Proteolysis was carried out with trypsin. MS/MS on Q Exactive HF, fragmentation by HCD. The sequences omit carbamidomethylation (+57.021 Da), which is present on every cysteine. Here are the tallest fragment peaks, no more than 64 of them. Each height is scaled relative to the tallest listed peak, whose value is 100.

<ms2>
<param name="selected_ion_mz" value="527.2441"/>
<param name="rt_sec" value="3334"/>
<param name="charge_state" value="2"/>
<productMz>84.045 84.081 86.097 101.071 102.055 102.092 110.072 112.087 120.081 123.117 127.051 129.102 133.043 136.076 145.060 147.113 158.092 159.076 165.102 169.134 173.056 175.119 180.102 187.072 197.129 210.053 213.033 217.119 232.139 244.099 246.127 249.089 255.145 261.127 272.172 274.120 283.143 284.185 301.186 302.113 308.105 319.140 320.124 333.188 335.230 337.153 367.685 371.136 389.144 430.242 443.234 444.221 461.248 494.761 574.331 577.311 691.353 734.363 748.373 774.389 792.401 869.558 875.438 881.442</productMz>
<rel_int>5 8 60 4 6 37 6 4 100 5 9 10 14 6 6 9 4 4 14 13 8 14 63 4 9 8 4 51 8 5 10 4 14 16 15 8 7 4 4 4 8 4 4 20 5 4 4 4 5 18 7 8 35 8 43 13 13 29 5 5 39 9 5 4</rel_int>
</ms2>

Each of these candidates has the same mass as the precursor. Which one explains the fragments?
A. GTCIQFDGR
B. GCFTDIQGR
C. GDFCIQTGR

It is C, GDFCIQTGR. b and y ions that find a matching peak: 3 for A, 2 for B and 9 for C.

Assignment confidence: very high, 99%
Fragment ions: 84.045 (imm Q-17), 86.097 (imm L/I), 101.071 (imm Q), 112.087 (imm R-17), 120.081 (imm F), 133.043 (imm C(cam)), 145.060 (a2), 158.092 (y1-17), 159.076 (internal TG), 173.056 (b2), 175.119 (y1), 232.139 (y2), 246.127 (internal CI-28), 274.120 (internal CI), 302.113 (b3-18), 308.105 (internal FC), 320.124 (b3), 333.188 (y3), 367.685 (y6(2+)), 443.234 (y4-18), 444.221 (y4-17), 461.248 (y4), 574.331 (y5), 734.363 (y6)
Likely co-fragmented peptide: LM(ox)TNFGTPR/2 at m/z 526.77, with 261.127 (b2), 272.172 (y2), 430.242 (y4), 577.311 (y5), 691.353 (y6), 792.401 (y7)